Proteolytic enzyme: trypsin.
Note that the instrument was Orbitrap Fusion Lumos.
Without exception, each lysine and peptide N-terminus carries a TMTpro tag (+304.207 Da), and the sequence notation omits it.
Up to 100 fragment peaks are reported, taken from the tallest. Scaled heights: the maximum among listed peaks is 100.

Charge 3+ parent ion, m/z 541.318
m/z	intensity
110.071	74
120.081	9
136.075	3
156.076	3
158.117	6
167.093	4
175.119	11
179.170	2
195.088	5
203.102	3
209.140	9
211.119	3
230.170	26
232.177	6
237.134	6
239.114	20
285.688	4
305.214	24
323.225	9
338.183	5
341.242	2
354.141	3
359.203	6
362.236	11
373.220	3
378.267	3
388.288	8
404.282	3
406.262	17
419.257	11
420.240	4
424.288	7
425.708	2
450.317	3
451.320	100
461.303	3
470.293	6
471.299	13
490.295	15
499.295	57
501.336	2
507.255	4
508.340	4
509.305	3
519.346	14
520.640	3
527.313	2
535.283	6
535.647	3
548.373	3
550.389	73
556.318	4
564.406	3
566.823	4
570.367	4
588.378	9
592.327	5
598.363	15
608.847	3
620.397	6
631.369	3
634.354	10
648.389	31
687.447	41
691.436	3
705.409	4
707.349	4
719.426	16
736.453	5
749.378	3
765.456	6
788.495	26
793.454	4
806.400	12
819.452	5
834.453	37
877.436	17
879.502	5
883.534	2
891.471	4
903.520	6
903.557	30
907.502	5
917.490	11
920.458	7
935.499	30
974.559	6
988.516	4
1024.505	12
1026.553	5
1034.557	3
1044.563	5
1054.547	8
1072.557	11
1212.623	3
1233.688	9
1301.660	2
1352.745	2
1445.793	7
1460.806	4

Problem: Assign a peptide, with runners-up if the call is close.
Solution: TLEAN[Deamidated]THVK
Confidence: 0.99

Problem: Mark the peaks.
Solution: 110.071 [immonium H]; 209.140 [internal HV-28]; 211.119 [internal TH-28]; 237.134 [internal HV]; 239.114 [internal TH]; 305.214 [cleaved tag]; 338.183 [internal THV]; 354.141 [internal N[Deamidated]TH]; 378.267 [a_1]; 406.262 [b_1]; 451.320 [y_1]; 501.336 [b_2-18]; 519.346 [b_2]; 535.647 [p-17(3+)]; 550.389 [y_2]; 608.847 [y_8(2+)]; 620.397 [a_3]; 648.389 [b_3]; 687.447 [y_3]; 719.426 [b_4]; 788.495 [y_4]; 834.453 [b_5]; 903.520 [y_5]; 907.502 [a_6]; 917.490 [b_6-18]; 935.499 [b_6]; 974.559 [y_6]; 1044.563 [a_7]; 1054.547 [b_7-18]; 1072.557 [b_7]